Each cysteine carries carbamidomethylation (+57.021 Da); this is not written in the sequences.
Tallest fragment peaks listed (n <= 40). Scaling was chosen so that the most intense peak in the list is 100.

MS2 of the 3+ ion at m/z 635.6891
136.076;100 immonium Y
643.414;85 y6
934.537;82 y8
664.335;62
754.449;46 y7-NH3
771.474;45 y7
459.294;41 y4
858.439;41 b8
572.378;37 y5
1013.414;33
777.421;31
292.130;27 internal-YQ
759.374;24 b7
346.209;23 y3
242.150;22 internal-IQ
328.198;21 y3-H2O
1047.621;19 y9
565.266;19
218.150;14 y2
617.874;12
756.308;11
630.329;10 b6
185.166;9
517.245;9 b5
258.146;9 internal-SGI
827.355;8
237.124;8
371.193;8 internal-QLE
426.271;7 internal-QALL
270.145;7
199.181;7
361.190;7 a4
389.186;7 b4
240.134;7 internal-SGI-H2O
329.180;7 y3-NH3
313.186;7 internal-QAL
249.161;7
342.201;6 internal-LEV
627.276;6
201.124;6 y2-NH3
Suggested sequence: MSGIQLEVLYQALLQAK (0.99)
Monoisotopic mass: 1904.0441 Da
Bond coverage: 12 of 16
Observed mass: 1904.045 Da
Residues the ladder does not order: M1-I4, A16-K17

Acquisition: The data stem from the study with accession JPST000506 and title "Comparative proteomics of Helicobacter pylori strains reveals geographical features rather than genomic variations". Conditions of this sample: organism: Helicobacter pylori. enzyme=trypsin.